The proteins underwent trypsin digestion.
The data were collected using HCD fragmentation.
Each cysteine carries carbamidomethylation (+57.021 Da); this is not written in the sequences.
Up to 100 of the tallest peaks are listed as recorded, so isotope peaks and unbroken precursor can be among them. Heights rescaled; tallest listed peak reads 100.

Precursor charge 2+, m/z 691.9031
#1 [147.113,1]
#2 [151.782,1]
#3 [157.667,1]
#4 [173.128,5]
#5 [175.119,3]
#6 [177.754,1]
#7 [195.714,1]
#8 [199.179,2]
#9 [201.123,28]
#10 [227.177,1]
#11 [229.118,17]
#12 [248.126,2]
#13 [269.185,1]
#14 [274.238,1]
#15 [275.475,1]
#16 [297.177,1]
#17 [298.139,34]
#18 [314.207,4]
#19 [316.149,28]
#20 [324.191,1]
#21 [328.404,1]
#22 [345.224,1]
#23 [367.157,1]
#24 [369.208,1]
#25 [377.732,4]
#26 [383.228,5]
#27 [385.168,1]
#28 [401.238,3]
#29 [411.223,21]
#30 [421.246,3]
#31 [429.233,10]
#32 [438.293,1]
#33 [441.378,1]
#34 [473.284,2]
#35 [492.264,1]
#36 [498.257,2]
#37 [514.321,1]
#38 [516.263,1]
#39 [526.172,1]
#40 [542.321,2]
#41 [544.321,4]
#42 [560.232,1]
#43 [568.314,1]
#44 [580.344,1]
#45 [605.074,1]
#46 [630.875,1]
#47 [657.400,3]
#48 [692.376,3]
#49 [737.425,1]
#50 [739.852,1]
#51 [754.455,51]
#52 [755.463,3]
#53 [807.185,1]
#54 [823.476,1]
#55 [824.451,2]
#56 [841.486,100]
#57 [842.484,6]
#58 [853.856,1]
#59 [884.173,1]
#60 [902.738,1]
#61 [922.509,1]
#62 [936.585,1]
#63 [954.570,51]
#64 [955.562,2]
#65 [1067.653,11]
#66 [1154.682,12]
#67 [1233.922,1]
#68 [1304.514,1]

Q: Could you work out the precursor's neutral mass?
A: The calculation (m/z − 1.00728) × 2 returns 1381.792 Da.

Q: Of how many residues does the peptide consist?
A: The peptide is 13 residues long.

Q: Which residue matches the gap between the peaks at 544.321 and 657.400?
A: Peak-to-peak difference 113.079; matches leucine or isoleucine (L/I), residue mass 113.084.

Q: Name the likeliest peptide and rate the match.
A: DLSLISPLAQAVR (prob. 99%)

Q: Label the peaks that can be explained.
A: 175.119 is y1, 345.224 is y3, 473.284 is y4, 544.321 is y5, 657.400 is y6, 754.455 is y7, 377.732 is y7^2+, 841.486 is y8, 421.246 is y8^2+, 954.570 is y9, 1067.653 is y10, 1154.682 is y11, 229.118 is b2, 316.149 is b3, 429.233 is b4, 542.321 is b5, 737.425 is y7-NH3, 823.476 is y8-H2O, 298.139 is b3-H2O, 411.223 is b4-H2O, 201.123 is a2, 401.238 is a4, 514.321 is a5, 199.179 is internal LI-CO, 227.177 is internal LI, 314.207 is internal LSL, 580.344 is internal PLAQAV, 755.463 is y7 13C, 842.484 is y8 13C

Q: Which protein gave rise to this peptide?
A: Tumor necrosis factor (TNF, P01375), residues 66 to 78.

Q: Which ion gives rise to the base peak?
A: m/z 841.486 is due to y8, that is, the last 8 residues (SPLAQAVR), charge 1+.